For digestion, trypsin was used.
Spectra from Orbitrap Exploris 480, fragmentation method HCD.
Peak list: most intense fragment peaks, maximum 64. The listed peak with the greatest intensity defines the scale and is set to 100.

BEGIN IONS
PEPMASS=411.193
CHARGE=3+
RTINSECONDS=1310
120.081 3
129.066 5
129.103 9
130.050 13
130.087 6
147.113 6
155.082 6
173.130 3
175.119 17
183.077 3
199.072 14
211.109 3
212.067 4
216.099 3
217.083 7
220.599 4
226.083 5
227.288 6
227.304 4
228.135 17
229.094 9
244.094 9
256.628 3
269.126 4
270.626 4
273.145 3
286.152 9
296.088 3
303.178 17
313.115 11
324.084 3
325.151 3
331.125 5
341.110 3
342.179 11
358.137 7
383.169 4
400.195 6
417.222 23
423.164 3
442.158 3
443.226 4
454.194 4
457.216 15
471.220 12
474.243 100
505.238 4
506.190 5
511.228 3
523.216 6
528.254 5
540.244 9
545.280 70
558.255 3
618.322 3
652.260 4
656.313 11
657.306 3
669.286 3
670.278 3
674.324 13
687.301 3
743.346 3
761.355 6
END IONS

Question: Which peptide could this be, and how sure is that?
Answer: LNNESEAGNQR
Probability correct: 0.99

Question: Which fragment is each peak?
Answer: [(175.119, "y1"), (303.178, "y2"), (417.222, "y3"), (474.243, "y4"), (545.280, "y5"), (273.145, "y5 2+"), (674.324, "y6"), (761.355, "y7"), (228.135, "b2"), (342.179, "b3"), (471.220, "b4"), (558.255, "b5"), (687.301, "b6"), (286.152, "y2-NH3"), (400.195, "y3-NH3"), (457.216, "y4-NH3"), (528.254, "y5-NH3"), (656.313, "y6-H2O"), (743.346, "y7-H2O"), (211.109, "b2-NH3"), (325.151, "b3-NH3"), (454.194, "b4-NH3"), (540.244, "b5-H2O"), (669.286, "b6-H2O"), (443.226, "a4"), (129.066, "int(AG)"), (199.072, "int(ES-H2O)"), (216.099, "int(NE-CO)"), (217.083, "int(ES)"), (226.083, "int(NE-H2O)"), (229.094, "int(NN)"), (244.094, "int(NE)"), (313.115, "int(NES-H2O)"), (331.125, "int(NES)"), (358.137, "int(NNE)")]

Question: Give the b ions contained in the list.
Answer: b2, b3, b4, b5 and b6.

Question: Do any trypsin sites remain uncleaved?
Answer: None were missed.